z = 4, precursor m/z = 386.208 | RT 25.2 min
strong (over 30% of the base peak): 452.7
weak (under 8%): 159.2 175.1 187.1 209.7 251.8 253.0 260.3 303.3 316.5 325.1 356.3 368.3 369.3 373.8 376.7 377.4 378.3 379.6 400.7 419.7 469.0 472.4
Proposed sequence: SVVGPNVKPMDDKR
Conf.: 98%
Chemical formula: C65H112N20O21S; Explained intensity: 70%; Bond coverage: 1 of 13; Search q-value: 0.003; Measured neutral mass: 1540.803 Da; Residues the ladder does not order: S1-V2, V3-R14
Peak identities: y12³⁺ = 452.7, b2 +SV = 187.1, a2 = 159.2

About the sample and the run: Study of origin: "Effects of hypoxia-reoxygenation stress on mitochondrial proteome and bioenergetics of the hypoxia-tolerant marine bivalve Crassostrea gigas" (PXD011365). The sample was sourced from Magallana gigas. Sample details: material: gill mitochondria. Proteolysis: trypsin. The method of fragmentation was CID. Fragment tolerance: 0.5 m/z.